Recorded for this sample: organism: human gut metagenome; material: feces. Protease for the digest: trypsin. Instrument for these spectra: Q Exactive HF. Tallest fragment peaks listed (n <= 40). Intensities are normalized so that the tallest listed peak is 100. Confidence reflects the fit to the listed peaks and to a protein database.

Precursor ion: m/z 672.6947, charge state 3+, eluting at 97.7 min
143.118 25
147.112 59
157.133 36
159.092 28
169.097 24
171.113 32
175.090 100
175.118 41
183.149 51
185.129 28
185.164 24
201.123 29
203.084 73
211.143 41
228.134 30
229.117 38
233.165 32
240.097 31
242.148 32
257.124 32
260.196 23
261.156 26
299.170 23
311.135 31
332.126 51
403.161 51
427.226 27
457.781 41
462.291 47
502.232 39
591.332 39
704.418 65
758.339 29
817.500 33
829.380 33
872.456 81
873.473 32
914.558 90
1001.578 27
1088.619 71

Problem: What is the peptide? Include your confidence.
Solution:
* AMEAVQQAVSSPLLETTIK: firm, 99%

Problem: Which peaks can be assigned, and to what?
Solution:
a2: 175.09
y8: 914.56
b2: 203.08
y10: 1088.62
y6: 704.42
y1: 147.11
int PL-28: 183.15
b3: 332.13
b4: 403.16
y4: 462.29
int PL: 211.14
y8^2+: 457.78
b5: 502.23
y5: 591.33
y7: 817.50
b8: 829.38
int AV: 171.11
int QQ: 257.12
int VQ: 228.13
b7: 758.34
y9: 1001.58
int AVQQ: 427.23
int AV-28: 143.12
y2: 260.20
int AVQ: 299.17

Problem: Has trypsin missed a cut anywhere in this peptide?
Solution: No missed sites.

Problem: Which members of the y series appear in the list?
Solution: y1, y2, y4, y5, y6, y7, y8, y9 and y10.

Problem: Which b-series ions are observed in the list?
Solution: b2, b3, b4, b5, b7 and b8.